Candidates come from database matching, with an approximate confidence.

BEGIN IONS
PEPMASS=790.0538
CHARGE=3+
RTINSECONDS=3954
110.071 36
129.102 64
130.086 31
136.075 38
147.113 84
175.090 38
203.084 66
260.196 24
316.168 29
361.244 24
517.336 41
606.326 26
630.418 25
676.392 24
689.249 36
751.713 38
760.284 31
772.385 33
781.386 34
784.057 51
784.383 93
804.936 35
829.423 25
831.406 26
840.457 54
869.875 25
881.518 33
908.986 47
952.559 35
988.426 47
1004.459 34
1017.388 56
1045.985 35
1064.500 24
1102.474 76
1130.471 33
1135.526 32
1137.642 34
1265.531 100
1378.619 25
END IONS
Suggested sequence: DGTDYHAAADLTGQANHIGVTIK
Match probability: 99%
PTMs: none | Elemental formula: C101H158N30O36 | Theoretical neutral mass: 2367.1455 Da | Mass error: -2.5 ppm | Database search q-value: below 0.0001 | Neutral mass: 2367.140 Da | Stretches of unproven order: G2-Y5, A8-D10, G13-Q14, N16-H17, G19-V20
Fragment assignments: {"immonium H": 110.071, "y1-H2O": 129.102, "y1-NH3": 130.086, "immonium Y": 136.075, "y1": 147.113, "y2": 260.196, "y3": 361.244, "y5": 517.336, "y6": 630.418, "y13^2": 676.392, "b6": 689.249, "y22^3": 751.713, "b7": 760.284, "precursor-H2O^3": 784.057, "precursor-NH3^3": 784.383, "y16^2": 804.936, "y17^2": 840.457, "b17^2": 869.875, "y8": 881.518, "y18^2": 908.986, "y9": 952.559, "b20^2": 1004.459, "b10": 1017.388, "b21-H2O^2": 1045.985, "b11": 1130.471, "y11": 1137.642}
Looks chimeric with: AMIYNGEEFYESK, charge 2, m/z 790.85; its peaks: b2 203.084, b3 316.168, y8 988.426, y9 1102.474, y10 1265.531, y11 1378.619

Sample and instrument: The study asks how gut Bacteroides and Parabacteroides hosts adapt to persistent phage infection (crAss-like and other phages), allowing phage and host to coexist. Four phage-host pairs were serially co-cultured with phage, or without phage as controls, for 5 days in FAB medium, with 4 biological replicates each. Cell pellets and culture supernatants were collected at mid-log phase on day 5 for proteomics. Digestion was done with trypsin. The instrument in this experiment was Orbitrap Exploris 480; ions were fragmented by HCD.